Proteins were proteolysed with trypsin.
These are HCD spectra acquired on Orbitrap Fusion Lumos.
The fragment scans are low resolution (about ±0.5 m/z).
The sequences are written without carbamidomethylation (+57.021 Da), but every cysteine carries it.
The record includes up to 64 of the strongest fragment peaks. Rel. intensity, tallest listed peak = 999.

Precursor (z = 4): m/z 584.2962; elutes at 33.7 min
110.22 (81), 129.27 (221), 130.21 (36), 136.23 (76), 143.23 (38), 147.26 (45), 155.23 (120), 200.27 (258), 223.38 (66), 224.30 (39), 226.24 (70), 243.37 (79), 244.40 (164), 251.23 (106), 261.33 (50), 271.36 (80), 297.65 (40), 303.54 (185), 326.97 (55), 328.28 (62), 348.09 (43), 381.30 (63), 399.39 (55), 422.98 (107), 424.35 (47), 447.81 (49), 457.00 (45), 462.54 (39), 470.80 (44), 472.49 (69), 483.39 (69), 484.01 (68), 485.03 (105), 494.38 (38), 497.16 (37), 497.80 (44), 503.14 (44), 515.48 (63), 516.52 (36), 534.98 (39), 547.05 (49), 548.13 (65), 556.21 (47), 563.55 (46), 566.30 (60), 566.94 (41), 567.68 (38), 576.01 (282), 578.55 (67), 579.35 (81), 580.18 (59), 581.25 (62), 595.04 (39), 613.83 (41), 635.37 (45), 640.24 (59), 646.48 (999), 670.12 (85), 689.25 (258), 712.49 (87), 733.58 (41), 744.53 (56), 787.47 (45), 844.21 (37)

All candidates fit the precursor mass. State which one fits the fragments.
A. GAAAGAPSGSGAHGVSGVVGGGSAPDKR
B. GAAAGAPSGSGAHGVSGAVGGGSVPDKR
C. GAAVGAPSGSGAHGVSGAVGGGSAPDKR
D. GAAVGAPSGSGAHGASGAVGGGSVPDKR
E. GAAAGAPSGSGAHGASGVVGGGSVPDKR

A. The b and y ions that match come to 21 for A, 16 for B, 13 for C, 9 for D and 15 for E.

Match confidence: confident, 99%
Peak identities: [(646.48, "y22+++"), (200.27, "b3"), (129.27, "b2"), (303.54, "y2"), (422.98, "y9++"), (712.49, "y7-H2O or y25+++"), (670.12, "y23+++"), (110.22, "imm(H)"), (271.36, "b4"), (515.48, "y4"), (328.28, "b5"), (399.39, "b6"), (787.47, "y8")]